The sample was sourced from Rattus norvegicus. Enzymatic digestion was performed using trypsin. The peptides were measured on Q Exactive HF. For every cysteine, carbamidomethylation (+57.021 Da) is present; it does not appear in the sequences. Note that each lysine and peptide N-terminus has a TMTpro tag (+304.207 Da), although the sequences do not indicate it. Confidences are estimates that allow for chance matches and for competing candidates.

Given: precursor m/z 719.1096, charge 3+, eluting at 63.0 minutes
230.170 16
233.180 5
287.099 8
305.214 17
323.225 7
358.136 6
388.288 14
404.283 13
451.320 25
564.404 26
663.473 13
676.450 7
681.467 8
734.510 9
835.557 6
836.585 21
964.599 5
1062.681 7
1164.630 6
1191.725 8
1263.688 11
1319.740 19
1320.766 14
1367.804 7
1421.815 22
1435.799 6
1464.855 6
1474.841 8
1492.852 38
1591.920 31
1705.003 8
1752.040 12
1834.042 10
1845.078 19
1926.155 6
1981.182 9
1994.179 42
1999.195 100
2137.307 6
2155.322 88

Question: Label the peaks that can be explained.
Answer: 451.320 is y1+ +K | 564.404 is y2+ +L | 663.473 is y3+ +V | 734.510 is y4+ +A | 835.557 is y5+ +T | 964.599 is y6+ +E | 1319.740 is y9+ +PEE | 1752.040 is y10+ +K | 404.283 is b1+ +V | 836.585 is b2+ +K | 1062.681 is b4+ +PE | 1191.725 is b5+ +E | 1320.766 is b6+ +E | 1421.815 is b7+ +T | 1492.852 is b8+ +A | 1591.920 is b9+ +V | 1705.003 is b10+ +L | 1474.841 is b8-H2O+ | 1464.855 is a8+ | 2155.322 is precursor+ | 305.214 is intact tag

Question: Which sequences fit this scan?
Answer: VKPEEETAVLK
Estimated confidence: 99%